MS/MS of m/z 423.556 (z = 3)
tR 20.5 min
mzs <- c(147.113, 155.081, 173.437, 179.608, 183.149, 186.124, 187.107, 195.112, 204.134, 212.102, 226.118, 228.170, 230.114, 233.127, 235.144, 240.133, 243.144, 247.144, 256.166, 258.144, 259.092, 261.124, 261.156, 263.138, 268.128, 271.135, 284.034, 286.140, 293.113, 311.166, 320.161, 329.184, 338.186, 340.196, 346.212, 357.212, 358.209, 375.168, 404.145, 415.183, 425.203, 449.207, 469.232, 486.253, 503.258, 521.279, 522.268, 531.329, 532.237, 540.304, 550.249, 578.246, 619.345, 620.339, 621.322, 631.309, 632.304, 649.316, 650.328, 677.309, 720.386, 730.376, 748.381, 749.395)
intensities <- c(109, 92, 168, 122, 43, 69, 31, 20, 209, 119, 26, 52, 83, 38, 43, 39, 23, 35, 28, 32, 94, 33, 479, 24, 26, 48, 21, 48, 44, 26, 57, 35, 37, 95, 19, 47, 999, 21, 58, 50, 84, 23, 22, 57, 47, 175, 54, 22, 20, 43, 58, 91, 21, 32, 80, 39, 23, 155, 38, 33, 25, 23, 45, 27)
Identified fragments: 147.113 (y1) | 204.134 (y2) | 261.156 (y3) | 358.209 (y4) | 179.608 (y4(2+)) | 521.279 (y5) | 620.339 (y6) | 228.170 (b2) | 357.212 (b3) | 486.253 (b4) | 649.316 (b5) | 748.381 (b6) | 186.124 (y2-H2O) | 187.107 (y2-NH3) | 243.144 (y3-H2O) | 340.196 (y4-H2O) | 469.232 (b4-NH3) | 631.309 (b5-H2O) | 730.376 (b6-H2O) | 621.322 (a5) | 720.386 (a6) | 155.081 (internal-PG) | 212.102 (internal-PGG) | 233.127 (internal-YP-CO) | 235.144 (internal-YV-CO) | 240.133 (internal-KE-H2O) | 258.144 (internal-KE) | 259.092 (internal-EE) | 261.124 (internal-YP) | 263.138 (internal-YV) | 293.113 (internal-EY) | 375.168 (internal-YPGG) | 550.249 (internal-KEEY)
First choice: VKEEYVYPGGK
Estimated confidence: confident, 99%
Modifications: none

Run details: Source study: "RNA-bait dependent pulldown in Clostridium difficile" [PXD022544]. Source species: Clostridioides difficile 630. Sample details: strain: 630; material: cell lysate; extract: RNA-bait pull-down eluate (streptavidin beads). The enzyme used for digestion was trypsin. MS2 spectra: HCD, acquired on Orbitrap Fusion.